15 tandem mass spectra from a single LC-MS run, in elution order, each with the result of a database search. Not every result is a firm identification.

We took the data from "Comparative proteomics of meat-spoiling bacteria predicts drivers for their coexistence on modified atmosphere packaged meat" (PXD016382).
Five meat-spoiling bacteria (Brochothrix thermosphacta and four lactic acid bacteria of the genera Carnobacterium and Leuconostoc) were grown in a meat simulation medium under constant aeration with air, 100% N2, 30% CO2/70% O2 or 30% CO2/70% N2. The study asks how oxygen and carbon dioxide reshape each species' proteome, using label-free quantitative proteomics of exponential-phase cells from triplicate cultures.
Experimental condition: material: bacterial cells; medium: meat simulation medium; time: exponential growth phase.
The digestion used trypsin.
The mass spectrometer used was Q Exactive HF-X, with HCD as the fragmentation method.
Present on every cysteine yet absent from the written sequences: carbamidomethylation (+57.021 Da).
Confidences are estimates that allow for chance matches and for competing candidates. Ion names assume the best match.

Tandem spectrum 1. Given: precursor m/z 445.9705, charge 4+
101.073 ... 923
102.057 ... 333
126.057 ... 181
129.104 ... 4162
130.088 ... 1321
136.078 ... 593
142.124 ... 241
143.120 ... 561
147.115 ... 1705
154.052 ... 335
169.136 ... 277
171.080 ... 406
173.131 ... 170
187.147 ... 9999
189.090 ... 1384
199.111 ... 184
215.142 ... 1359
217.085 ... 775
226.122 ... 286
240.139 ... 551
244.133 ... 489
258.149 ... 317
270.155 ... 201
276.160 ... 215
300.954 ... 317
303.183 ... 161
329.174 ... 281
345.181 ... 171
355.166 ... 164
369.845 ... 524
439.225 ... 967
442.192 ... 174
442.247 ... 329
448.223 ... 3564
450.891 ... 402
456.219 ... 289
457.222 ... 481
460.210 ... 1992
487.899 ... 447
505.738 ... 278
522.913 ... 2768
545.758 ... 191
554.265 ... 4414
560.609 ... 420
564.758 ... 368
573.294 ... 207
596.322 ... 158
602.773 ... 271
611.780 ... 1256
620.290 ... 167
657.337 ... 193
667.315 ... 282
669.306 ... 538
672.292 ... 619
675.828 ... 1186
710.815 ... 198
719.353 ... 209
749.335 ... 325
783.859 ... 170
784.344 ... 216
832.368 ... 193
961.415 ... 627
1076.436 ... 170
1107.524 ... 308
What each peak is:
y1	147.115
y2	276.160
y3	439.225
y7++	448.223
y8++	505.738
y9	1107.524
y9++	554.265
y9+++	369.845
y10++	611.780
y11++	675.828
y11+++	450.891
y13++	783.859
y13+++	522.913
y14+++	560.609
b2	215.142
y1-H2O	129.104
y1-NH3	130.088
y2-H2O	258.149
y10-H2O++	602.773
y11-NH3++	667.315
a2	187.147
internal SE-CO	189.090
internal SE	217.085
internal KD	244.133
internal SEK	345.181
internal KDPD	456.219
internal DNRA	457.222
internal SEKD	460.210
internal PDNRAD	669.306
Imm-E	102.057
Imm-Y	136.078
Suggested sequence: TLSEKDPDNRADYEK
Conf.: confident
Molecular formula: C74H117N21O30
Matched intensity: 81%
Observed mass: 1779.853 Da

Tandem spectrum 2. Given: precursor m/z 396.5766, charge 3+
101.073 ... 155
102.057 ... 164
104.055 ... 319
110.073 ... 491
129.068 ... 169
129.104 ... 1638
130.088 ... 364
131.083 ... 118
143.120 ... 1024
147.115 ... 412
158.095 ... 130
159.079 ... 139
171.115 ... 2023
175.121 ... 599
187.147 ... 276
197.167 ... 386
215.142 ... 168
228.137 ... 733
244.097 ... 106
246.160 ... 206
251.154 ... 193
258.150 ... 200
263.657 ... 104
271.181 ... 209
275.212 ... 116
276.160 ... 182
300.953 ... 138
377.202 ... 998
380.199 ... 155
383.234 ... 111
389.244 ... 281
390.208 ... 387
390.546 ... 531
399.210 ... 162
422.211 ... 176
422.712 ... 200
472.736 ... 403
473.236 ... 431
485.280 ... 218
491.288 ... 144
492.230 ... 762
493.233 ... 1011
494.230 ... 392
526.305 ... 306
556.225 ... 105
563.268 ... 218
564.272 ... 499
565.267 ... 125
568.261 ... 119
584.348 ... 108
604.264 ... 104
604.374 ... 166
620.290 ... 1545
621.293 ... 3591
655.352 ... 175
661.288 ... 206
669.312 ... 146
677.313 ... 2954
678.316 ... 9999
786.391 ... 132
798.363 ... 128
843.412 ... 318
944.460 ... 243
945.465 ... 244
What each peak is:
y1	147.115
y2	275.212
y4	491.288
y5	604.374
b5	485.280
b6	584.348
y1-H2O	129.104
y1-NH3	130.088
Suggested sequence: KGADIVITDKK
Conf.: fairly confident
Molecular formula: C52H94N14O17
Matched intensity: 8%
Observed mass: 1186.708 Da
Apparently also in the isolation window: LGGADMAR/2 at m/z 395.70, with b2 171.115, y1 175.121, b3 228.137, y2 246.160, y3 377.202, y4 492.230, y5 563.268, y6 620.290, y7 677.313

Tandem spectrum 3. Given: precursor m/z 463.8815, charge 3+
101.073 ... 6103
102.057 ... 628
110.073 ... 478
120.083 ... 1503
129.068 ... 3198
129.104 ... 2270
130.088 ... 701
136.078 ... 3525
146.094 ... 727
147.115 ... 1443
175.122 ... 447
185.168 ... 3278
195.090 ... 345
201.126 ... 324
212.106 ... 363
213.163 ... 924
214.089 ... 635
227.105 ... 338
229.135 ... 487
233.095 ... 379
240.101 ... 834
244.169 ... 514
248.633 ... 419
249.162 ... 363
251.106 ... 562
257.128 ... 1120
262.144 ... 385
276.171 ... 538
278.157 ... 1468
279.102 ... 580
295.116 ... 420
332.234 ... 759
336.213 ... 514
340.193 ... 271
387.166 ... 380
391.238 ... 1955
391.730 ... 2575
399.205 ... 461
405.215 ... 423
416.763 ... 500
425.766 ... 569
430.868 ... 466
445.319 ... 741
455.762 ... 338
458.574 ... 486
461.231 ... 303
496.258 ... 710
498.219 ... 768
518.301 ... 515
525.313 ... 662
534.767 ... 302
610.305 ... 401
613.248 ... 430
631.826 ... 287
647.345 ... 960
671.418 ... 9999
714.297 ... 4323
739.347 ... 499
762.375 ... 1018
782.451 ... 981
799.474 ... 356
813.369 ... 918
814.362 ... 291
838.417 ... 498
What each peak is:
y1	147.115
y2	262.144
y3	399.205
y4	496.258
y4++	248.633
y5	610.305
y6	739.347
y7	838.417
y1-H2O	129.104
y1-NH3	130.088
b2-H2O	240.101
a1	102.057
Imm-Q	101.073
Imm-H	110.073
Imm-F	120.083
Suggested sequence: EQFM[Oxidation]VENPHDK
Conf.: fairly confident
Molecular formula: C59H88N16O21S
Matched intensity: 25%
Observed mass: 1388.623 Da
Apparently also in the isolation window: IVTDCYR/2 at m/z 463.73, with y1 175.122, b2 213.163, y3 498.219, y4 613.248, y5 714.297, y6 813.369

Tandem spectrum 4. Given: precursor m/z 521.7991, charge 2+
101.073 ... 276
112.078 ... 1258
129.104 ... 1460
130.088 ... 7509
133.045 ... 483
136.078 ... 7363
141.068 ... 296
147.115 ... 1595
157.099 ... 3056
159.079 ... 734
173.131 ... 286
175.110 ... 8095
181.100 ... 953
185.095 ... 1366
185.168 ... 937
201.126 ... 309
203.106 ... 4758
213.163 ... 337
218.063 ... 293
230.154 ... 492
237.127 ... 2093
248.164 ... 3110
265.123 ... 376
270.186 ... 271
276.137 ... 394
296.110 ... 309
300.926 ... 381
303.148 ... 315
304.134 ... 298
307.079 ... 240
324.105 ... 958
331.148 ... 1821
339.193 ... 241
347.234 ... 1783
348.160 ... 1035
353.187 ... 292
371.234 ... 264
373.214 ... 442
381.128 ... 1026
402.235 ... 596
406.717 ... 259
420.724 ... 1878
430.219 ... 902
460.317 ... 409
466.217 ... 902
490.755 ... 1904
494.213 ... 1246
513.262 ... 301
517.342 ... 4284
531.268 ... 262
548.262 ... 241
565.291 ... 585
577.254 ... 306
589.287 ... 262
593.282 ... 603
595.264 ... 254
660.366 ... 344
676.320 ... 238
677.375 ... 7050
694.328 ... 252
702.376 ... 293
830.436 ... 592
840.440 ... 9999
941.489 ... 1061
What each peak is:
y1	147.115
y3	373.214
y5	589.287
y6	702.376
y7	830.436
b2	213.163
y1-H2O	129.104
y1-NH3	130.088
y7-H2O++	406.717
a2	185.168
Imm-Q	101.073
Suggested sequence: IVQIDTPEK
Conf.: fairly confident
Molecular formula: C46H79N11O16
Matched intensity: 15%
Observed mass: 1041.584 Da
Apparently also in the isolation window: TTYCGLVTK/2 at m/z 521.77, with b2 203.106, y2 248.164, y3 347.234, y4 460.317, y5 517.342, y6 677.375, y7 840.440, y8 941.489

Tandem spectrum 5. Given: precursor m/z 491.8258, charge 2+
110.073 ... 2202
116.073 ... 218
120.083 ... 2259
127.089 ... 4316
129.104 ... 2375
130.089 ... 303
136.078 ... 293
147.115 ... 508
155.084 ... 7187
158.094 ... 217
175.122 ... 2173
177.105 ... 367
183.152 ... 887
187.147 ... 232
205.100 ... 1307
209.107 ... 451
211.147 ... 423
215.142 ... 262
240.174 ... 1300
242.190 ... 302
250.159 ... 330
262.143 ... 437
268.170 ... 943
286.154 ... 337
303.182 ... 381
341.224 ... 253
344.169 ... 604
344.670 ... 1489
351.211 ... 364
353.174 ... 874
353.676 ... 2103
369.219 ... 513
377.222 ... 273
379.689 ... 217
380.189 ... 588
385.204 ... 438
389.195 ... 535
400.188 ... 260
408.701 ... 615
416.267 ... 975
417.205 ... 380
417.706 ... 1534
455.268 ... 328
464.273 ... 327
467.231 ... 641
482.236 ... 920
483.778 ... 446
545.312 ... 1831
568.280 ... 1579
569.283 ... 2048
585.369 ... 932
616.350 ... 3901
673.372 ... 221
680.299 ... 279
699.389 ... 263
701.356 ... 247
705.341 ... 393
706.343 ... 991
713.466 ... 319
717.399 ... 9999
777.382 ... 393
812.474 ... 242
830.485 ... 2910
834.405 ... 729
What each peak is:
y1	147.115
y2	262.143
y5	585.369
y6	713.466
y1-NH3	130.089
a2	129.104
a3	242.190
Suggested sequence: GVIKPIIDK
Conf.: fairly confident
Molecular formula: C46H83N11O12
Matched intensity: 7%
Observed mass: 981.637 Da

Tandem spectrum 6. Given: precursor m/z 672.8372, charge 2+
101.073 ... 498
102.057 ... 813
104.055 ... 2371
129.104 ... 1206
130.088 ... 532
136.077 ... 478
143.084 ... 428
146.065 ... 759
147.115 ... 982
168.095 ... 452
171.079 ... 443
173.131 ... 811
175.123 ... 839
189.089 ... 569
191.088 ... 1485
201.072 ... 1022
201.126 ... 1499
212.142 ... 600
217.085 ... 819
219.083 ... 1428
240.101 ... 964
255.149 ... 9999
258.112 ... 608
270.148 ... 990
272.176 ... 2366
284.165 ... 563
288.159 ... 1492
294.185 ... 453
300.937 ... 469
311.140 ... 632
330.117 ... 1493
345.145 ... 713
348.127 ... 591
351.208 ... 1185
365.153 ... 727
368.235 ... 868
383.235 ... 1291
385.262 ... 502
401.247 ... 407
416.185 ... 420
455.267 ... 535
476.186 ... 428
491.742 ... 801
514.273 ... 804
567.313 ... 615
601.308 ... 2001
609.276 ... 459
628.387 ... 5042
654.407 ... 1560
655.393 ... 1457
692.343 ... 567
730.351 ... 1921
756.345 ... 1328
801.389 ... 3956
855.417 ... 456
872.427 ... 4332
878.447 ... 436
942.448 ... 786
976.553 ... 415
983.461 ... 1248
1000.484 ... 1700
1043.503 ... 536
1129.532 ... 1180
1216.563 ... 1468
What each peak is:
y1	147.115
y5	609.276
y6	756.345
y7	855.417
y8	942.448
y9	1043.503
b2	201.126
y1-H2O	129.104
y1-NH3	130.088
y6-CH4SO	692.343
y8-CH4SO	878.447
b3-H2O	284.165
a2	173.131
Imm-M	104.055
Suggested sequence: LSTTSVFNNSM[Oxidation]K
Conf.: fairly confident
Molecular formula: C56H93N15O21S
Matched intensity: 16%
Observed mass: 1343.660 Da

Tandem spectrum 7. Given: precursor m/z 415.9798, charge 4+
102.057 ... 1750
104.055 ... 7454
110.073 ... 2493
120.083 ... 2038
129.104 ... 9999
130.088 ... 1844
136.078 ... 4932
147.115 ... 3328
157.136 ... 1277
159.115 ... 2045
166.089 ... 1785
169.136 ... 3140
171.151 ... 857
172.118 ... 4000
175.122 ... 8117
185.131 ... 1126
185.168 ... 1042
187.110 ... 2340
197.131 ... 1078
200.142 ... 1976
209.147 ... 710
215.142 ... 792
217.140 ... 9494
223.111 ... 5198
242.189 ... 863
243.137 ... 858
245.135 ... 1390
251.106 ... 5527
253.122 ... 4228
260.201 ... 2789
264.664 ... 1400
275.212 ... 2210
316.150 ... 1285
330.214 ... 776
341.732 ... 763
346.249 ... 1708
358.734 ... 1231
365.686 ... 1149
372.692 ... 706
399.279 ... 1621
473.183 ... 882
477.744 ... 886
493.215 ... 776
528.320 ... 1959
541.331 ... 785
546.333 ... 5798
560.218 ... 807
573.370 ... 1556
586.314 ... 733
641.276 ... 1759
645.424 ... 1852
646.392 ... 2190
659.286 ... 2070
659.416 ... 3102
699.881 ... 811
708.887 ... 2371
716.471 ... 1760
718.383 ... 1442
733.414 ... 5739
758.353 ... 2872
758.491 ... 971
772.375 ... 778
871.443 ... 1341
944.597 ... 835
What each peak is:
y1	147.115
y2	275.212
y3	346.249
y4++	209.147
y5	546.333
y6	659.416
y6++	330.214
y7	758.491
y9	944.597
y10++	541.331
y13++	708.887
b2	245.135
y1-H2O	129.104
y1-NH3	130.088
y4-H2O	399.279
y5-H2O	528.320
y5-H2O++	264.664
y13-H2O++	699.881
a2	217.140
internal GDYH	473.183
Imm-E	102.057
Imm-M	104.055
Imm-H	110.073
Imm-Y	136.078
Suggested sequence: MLGDYHSVVIEAAKK
Conf.: confident
Molecular formula: C74H121N19O22S
Matched intensity: 45%
Observed mass: 1659.890 Da

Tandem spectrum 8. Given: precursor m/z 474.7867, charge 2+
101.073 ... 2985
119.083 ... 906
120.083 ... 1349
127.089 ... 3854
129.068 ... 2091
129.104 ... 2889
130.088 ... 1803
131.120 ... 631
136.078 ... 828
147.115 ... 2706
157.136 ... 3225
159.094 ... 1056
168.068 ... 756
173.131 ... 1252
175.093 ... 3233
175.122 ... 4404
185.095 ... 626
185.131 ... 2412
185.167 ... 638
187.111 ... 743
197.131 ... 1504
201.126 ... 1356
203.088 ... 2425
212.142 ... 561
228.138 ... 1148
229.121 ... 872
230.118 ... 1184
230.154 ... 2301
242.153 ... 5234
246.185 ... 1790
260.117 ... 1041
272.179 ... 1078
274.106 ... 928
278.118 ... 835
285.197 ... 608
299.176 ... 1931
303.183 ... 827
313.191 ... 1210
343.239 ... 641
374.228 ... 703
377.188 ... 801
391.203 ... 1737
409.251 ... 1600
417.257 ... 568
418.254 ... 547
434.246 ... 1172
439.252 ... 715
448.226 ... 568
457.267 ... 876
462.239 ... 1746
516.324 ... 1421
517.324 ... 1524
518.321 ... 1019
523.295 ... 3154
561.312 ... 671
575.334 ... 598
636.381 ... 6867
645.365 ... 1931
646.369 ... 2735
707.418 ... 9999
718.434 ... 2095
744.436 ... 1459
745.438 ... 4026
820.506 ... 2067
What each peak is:
y1	147.115
y2	246.185
y3	409.251
y4	523.295
y5	636.381
y6	707.418
y7	820.506
b2	129.068
b3	242.153
b4	313.191
y1-H2O	129.104
y1-NH3	130.088
a2	101.073
a4	285.197
internal AIN	299.176
internal NYV	377.188
internal INY	391.203
internal AINY	462.239
Imm-Y	136.078
Suggested sequence: GALAINYVK
Conf.: confident
Molecular formula: C44H73N11O12
Matched intensity: 45%
Observed mass: 947.559 Da

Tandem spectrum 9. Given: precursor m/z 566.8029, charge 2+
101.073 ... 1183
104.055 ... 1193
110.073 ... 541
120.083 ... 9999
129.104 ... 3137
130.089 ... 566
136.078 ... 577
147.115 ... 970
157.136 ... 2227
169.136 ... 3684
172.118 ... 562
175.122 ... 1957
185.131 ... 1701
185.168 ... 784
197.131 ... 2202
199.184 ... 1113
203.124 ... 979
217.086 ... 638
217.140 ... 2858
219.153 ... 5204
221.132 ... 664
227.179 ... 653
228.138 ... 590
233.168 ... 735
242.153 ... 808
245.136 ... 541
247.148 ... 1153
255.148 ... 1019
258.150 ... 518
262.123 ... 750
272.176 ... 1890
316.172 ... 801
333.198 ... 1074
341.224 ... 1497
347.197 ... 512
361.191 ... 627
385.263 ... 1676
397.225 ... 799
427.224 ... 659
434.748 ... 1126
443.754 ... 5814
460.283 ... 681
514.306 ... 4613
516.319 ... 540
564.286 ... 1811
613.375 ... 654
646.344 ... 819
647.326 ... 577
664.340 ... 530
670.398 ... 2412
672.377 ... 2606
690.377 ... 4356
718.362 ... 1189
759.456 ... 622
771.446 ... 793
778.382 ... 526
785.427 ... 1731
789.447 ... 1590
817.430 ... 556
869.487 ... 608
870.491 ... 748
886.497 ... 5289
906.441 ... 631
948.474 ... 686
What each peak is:
y3	397.225
y5	647.326
y6	718.362
y7	817.430
y8	948.474
b2	185.131
b3	316.172
y2-H2O	242.153
a2	157.136
Imm-Q	101.073
Imm-M	104.055
Imm-H	110.073
Imm-Y	136.078
Suggested sequence: AIMVASYHQL
Conf.: fairly confident
Molecular formula: C51H81N13O14S
Matched intensity: 13%
Observed mass: 1131.591 Da
Apparently also in the isolation window: FVPVTELAEK/2 at m/z 566.82, with y1 147.115, b2 247.148, y3 347.197, y4 460.283, y6 690.377, y7 789.447, y8 886.497

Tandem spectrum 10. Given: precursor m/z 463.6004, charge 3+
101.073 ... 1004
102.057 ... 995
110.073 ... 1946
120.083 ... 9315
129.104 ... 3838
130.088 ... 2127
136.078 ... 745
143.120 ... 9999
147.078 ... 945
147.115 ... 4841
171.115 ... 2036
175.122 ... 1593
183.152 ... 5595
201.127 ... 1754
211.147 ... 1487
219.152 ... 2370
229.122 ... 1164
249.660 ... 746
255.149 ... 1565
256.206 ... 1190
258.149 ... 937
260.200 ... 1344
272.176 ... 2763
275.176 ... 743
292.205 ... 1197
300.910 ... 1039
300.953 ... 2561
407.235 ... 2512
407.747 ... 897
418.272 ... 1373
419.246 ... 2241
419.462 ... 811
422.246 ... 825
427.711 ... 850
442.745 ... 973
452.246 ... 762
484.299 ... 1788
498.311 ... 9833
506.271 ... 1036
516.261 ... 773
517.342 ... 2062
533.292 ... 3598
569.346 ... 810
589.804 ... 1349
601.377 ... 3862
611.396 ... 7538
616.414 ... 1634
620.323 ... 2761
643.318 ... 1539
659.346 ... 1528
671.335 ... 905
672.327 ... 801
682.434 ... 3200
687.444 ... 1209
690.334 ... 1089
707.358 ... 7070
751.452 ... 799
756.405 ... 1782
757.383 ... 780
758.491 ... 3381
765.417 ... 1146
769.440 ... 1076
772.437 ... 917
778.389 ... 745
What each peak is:
y1	175.122
y2	272.176
y3	419.246
y4	533.292
y5	620.323
y6	707.358
y7	778.389
b4	498.311
b4++	249.660
b5	611.396
b6	682.434
y2-NH3	255.149
y4-NH3	516.261
y6-NH3	690.334
b7-H2O	751.452
Imm-F	120.083
Suggested sequence: LRLDIASSNFPR
Conf.: confident
Molecular formula: C61H101N19O18
Matched intensity: 39%
Observed mass: 1387.779 Da

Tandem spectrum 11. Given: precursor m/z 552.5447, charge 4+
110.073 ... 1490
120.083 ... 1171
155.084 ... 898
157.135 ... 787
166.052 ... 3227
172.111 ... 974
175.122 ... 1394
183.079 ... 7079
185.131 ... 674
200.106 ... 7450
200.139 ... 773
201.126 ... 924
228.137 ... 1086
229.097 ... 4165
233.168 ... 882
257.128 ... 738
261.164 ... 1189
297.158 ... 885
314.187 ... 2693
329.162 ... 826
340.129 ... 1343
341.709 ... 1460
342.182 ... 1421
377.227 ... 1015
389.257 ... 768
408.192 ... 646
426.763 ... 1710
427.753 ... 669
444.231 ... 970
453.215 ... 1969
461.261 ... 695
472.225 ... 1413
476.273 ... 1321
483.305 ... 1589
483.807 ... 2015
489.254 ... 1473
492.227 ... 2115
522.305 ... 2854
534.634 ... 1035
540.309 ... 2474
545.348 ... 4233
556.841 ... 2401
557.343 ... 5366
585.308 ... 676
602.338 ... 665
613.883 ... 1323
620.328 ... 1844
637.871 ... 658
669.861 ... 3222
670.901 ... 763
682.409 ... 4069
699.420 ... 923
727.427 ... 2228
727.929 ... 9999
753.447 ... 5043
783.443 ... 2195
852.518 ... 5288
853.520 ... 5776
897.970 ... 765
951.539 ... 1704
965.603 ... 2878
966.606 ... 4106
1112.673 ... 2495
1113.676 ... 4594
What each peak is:
y1	175.122
y10++	620.328
y11++	669.861
b2	185.131
a2	157.135
Imm-H	110.073
Suggested sequence: LADLDNNIVTMDRDIVHPR
Conf.: tentative
Observed mass: 2206.150 Da

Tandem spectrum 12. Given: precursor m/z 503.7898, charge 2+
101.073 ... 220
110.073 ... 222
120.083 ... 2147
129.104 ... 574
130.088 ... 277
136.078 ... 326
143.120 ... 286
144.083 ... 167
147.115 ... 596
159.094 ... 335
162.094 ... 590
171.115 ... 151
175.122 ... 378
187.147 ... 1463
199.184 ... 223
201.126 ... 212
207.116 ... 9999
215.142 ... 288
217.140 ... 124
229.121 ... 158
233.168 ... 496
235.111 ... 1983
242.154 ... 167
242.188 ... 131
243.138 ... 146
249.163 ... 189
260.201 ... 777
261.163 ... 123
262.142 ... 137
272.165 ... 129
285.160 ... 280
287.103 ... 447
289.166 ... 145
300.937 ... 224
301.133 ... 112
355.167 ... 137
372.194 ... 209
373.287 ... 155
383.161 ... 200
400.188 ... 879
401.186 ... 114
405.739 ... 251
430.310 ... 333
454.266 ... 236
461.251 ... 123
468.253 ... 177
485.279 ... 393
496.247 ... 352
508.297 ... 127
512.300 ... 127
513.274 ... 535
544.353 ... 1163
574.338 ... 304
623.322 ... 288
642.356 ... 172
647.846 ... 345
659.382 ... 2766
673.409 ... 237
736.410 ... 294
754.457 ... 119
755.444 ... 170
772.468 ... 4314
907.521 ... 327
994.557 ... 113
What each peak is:
y1	147.115
y2	260.201
y3	373.287
y4	430.310
y5	544.353
y6	659.382
y7	772.468
b2	235.111
y1-H2O	129.104
y1-NH3	130.088
y2-H2O	242.188
y6-NH3	642.356
y7-H2O	754.457
y7-NH3	755.444
a2	207.116
internal GL-CO	143.120
internal GL	171.115
internal ID-CO	201.126
internal ID	229.121
internal FI-CO	233.168
internal FI	261.163
internal NGL	285.160
internal DNG	287.103
internal IDNG	400.188
Imm-F	120.083
Suggested sequence: SFIDNGLLK
Conf.: confident
Molecular formula: C46H75N11O14
Matched intensity: 73%
Observed mass: 1005.565 Da

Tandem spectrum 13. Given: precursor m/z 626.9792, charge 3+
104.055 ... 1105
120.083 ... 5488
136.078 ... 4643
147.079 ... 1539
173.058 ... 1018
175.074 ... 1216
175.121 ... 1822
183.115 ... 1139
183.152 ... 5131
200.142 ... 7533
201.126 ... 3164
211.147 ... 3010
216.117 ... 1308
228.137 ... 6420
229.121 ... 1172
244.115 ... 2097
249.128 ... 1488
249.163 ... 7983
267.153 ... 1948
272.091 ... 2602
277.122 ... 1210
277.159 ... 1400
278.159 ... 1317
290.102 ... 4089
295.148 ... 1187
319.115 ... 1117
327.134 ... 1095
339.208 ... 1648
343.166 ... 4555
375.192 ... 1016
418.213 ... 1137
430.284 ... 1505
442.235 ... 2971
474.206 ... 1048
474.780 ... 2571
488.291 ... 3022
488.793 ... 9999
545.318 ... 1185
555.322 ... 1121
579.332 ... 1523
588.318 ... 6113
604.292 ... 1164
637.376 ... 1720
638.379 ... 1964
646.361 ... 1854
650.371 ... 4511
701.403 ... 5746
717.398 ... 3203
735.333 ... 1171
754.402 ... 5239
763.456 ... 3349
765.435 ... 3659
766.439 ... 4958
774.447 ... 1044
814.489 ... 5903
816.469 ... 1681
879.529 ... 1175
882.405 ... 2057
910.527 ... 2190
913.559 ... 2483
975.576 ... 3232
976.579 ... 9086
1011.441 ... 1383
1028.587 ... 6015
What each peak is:
y2	278.159
y6	754.402
b2	175.074
b3	290.102
b3-H2O	272.091
a2	147.079
Imm-M	104.055
Imm-F	120.083
Suggested sequence: SSDIFFEEGIPHIEMK
Conf.: fairly confident
Molecular formula: C85H127N19O27S
Matched intensity: 12%
Observed mass: 1877.916 Da

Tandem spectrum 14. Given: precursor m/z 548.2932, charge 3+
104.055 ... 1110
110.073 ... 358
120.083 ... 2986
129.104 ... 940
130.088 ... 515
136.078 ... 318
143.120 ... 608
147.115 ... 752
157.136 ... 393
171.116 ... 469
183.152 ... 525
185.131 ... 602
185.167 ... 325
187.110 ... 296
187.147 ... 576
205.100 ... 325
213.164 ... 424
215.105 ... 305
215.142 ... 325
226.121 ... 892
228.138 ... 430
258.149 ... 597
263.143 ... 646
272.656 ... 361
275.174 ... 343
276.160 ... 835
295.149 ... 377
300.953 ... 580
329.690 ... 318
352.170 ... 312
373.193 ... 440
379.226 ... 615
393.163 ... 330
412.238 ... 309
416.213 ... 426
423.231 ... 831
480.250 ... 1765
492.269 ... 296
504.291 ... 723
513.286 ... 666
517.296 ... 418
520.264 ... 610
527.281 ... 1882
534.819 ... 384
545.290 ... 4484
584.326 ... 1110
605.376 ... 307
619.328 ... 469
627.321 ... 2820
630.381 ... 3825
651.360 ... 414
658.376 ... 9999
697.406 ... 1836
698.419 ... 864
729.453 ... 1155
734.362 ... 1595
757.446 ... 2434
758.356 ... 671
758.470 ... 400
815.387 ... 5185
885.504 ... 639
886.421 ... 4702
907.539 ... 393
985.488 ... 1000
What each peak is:
y1	147.115
y2	276.160
y3	423.231
y4	480.250
y5	627.321
y6	758.356
y7	815.387
y8	886.421
y9	985.488
b5	545.290
b6	658.376
b6++	329.690
b7	757.446
b7++	379.226
b9	885.504
y1-H2O	129.104
y1-NH3	130.088
y2-H2O	258.149
b5-H2O	527.281
a5	517.296
a6	630.381
a7	729.453
internal VA-CO	143.120
internal VA	171.116
internal IV-CO	185.167
internal FG	205.100
internal IV	213.164
internal VAG	228.138
internal FGF	352.170
internal GMFG	393.163
Imm-M	104.055
Imm-F	120.083
Suggested sequence: RFPGSIVAGMFGFEK
Conf.: confident
Molecular formula: C77H115N19O19S
Matched intensity: 75%
Observed mass: 1641.858 Da

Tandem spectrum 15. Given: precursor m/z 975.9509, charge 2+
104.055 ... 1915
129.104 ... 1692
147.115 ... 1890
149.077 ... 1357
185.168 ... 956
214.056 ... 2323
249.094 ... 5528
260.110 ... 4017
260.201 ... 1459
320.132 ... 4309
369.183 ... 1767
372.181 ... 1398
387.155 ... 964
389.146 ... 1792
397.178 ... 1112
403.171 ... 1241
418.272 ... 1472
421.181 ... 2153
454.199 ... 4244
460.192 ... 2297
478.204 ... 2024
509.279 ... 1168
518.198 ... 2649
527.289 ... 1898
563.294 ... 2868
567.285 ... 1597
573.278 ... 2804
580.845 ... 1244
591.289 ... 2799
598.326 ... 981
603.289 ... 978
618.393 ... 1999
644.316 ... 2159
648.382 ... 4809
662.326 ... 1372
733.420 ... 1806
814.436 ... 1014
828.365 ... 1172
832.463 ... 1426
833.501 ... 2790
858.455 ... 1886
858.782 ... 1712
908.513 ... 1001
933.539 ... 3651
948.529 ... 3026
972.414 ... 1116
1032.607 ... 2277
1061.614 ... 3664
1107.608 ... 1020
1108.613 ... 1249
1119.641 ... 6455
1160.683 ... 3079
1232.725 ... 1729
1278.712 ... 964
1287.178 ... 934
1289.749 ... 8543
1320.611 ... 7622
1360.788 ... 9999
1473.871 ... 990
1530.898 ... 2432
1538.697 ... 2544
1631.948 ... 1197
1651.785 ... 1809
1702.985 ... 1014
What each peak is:
y1	147.115
y7	828.365
y11	1320.611
b2	260.110
b4	518.198
y1-H2O	129.104
Imm-M	104.055
Suggested sequence: MQEELPTFFSSNMDFK
Conf.: fairly confident
Molecular formula: C87H127N19O28S2
Matched intensity: 14%
Observed mass: 1949.887 Da
Apparently also in the isolation window: TM[Oxidation]ATGIAGLSVTVDSLSAIK/2 at m/z 976.04, with b2 249.094, y2 260.201, b3 320.132, y4 418.272, b4 421.181, b5 478.204, b6 591.289, y6 618.393, b7 662.326, y7 733.420, y9 933.539, y10 1032.607, y11 1119.641, y12 1232.725, y13 1289.749, y14 1360.788, y15 1473.871, y16 1530.898, y17 1631.948, y18 1702.985